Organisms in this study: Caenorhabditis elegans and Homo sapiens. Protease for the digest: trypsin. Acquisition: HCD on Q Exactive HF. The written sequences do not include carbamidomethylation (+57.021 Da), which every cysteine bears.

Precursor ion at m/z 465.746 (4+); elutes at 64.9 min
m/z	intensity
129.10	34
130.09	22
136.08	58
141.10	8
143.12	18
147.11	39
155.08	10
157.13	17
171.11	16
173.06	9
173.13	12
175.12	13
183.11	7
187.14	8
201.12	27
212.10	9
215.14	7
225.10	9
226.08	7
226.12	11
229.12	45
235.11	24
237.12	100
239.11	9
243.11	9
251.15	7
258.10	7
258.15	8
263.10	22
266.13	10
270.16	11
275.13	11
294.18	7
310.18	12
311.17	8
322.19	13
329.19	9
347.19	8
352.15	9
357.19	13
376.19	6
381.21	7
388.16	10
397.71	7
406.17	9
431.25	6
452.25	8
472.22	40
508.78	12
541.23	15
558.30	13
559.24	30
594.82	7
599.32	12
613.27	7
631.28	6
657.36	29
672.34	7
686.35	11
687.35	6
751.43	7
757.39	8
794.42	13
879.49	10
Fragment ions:
| m/z | ion |
|---|---|
| 147.11 | y1 +K |
| 310.18 | y2 +Y |
| 751.43 | y6 |
| 879.49 | y7 +Q |
| 508.78 | y8²⁺ +H |
| 594.82 | y10²⁺ +AT |
| 357.19 | b3 +RAE |
| 472.22 | b4 +D |
| 559.24 | b5 +S |
| 672.34 | b6 +L |
| 129.10 | y1-H2O |
| 130.09 | y1-NH3 |
| 311.17 | y5-NH3²⁺ |
| 431.25 | y7-H2O²⁺ |
| 686.35 | y12-NH3²⁺ |
| 541.23 | b5-H2O |
| 329.19 | a3 |
| 136.08 | immonium Y |
First choice: RAEDSLATHQLTVQYK
Certainty: 99%
Modifications: none | Formula: C80H130N24O27 | Calculated monoisotopic mass: 1858.9537 Da | Intensity explained: 35% | Bonds covered: 9 of 15 | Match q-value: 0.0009 | Order taken from the database: R1-E3, A7-T8, L11-Q14
Probable second peptide in the scan: GDASFASFK, 2+, precursor 465.22. Ions: b2 173.06, y2 294.18, y3 381.21, y4 452.25, y5 599.32, y7 757.39